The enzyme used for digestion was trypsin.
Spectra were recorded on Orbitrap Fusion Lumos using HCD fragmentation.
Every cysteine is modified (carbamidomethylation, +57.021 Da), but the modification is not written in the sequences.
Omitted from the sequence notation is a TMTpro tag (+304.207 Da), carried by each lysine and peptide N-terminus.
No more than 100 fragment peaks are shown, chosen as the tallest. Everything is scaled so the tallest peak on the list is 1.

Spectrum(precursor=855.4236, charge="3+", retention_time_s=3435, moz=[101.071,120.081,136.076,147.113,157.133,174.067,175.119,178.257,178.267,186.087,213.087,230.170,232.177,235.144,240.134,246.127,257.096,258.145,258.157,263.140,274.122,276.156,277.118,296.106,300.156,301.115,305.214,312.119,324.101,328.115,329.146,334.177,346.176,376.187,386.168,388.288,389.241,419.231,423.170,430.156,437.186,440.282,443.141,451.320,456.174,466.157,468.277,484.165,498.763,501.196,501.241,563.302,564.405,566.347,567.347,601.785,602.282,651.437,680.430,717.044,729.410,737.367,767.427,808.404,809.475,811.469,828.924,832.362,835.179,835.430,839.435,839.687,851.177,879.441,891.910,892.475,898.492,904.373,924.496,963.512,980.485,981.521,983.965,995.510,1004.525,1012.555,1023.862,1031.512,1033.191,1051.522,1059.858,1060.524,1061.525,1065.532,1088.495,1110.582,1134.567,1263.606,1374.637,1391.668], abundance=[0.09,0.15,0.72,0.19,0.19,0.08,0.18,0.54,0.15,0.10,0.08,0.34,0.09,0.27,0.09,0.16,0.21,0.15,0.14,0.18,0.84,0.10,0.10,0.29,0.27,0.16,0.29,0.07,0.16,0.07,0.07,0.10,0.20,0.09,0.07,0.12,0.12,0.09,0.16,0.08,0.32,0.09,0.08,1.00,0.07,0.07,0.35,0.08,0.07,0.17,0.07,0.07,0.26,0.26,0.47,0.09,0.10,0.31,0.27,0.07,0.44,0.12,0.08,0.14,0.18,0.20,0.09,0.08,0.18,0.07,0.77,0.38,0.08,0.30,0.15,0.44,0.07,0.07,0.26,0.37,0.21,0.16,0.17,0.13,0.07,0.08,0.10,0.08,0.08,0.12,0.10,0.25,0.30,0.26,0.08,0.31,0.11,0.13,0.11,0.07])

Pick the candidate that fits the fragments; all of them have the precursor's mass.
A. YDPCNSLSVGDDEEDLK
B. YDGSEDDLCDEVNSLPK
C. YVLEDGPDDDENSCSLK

Option C: YVLEDGPDDDENSCSLK. Matching b and y ions: 3 for A, 2 for B and 11 for C.

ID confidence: probable
Peak assignments: 451.320 = y1+; 136.076 = imm Y; 567.347 = b2+; 963.512 = b6-H2O+; 468.277 = b1+; 651.437 = y3+; 305.214 = tag ion; 680.430 = b3+; 564.405 = y2+; 924.496 = b5+; 811.469 = y4+; 809.475 = b4+; 981.521 = b6+; 995.510 = y6-NH3+; 440.282 = a1+; 443.141 = internal-PDDD; 898.492 = y5+; 328.115 = internal-PDD